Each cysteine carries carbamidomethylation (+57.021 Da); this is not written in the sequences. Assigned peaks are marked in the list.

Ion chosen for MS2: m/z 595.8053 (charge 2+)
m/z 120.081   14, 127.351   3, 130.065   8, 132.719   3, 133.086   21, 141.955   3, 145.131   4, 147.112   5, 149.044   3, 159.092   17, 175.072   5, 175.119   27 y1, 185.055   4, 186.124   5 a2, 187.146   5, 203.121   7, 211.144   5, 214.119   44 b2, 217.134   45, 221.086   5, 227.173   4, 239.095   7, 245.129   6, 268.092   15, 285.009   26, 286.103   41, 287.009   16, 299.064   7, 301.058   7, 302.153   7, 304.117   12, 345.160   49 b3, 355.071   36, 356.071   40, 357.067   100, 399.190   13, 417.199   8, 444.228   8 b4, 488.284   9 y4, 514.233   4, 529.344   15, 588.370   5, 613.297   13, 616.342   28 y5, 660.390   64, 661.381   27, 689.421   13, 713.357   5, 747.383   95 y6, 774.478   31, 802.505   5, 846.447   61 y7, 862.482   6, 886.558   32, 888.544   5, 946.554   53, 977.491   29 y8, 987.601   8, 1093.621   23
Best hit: [Carbamyl]-GLMVMQALER
Certainty: 80%
Alternatives: nothing close
Precursor neutral mass: 1189.596 Da

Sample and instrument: The study covers Spodoptera frugiperda and Trichoplusia ni. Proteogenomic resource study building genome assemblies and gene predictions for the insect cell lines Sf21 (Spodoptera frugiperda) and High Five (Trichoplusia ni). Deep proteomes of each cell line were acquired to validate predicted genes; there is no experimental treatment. Experimental condition: strain: High Five; material: cells; extract: tryptic peptides, high pH reversed-phase prefractionated; method: MaxQuant Andromeda peak list, HCD FTMS. The proteins underwent trypsin digestion. The peak lists were processed by MaxQuant, which moves fragments of known charge to their 1+ m/z.